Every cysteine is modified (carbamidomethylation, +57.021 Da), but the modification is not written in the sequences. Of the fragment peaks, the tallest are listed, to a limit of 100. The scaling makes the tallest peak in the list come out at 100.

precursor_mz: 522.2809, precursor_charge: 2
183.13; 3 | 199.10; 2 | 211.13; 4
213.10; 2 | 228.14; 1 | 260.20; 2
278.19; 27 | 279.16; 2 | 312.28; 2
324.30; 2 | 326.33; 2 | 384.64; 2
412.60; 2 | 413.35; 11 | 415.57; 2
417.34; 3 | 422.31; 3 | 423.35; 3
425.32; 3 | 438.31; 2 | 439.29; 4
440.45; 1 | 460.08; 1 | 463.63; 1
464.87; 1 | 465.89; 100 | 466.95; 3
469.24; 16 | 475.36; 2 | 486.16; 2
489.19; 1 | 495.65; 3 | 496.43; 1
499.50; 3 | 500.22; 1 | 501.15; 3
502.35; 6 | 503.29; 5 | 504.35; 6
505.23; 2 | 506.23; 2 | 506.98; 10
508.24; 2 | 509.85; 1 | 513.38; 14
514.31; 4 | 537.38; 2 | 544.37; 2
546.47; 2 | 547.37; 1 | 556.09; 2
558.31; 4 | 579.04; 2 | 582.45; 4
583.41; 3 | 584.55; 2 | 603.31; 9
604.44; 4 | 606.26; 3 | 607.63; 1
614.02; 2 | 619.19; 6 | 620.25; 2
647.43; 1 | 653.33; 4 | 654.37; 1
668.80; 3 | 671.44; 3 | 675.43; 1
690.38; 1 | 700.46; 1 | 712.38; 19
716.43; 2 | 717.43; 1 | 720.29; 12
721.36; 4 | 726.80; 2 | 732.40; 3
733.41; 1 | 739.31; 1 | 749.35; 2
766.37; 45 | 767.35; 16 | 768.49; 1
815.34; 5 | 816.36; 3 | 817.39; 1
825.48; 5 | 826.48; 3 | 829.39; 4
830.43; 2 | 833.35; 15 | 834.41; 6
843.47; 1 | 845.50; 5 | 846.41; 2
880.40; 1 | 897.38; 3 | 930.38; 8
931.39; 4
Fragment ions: 465.89 is y8++ | 766.37 is b7 | 278.19 is y2 | 767.35 is b7 isotope | 833.35 is y7 | 513.38 is precursor-H2O++ | 720.29 is y6 | 506.98 is y4 | 930.38 is y8 | 834.41 is y7 isotope | 815.34 is y7-H2O | 721.36 is y6 isotope | 931.39 is y8 isotope | 211.13 is b2 | 183.13 is a2 | 897.38 is b8 | 606.26 is y5
Top candidate: IPINVNDMK
Assignment confidence: firm, 99%
Close rivals: none close
Modifications: none; Precursor mass error: -0.8 ppm; Explained intensity: 54%; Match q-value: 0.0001; Observed mass: 1042.547 Da; Order not shown by the fragments: N6-D7

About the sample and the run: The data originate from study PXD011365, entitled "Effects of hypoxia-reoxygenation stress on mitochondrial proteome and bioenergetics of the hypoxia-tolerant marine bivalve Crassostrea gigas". Organism(s): Magallana gigas. Enzymatic digestion was performed using trypsin. Fragments were measured at unit resolution, so match them within 0.5 m/z.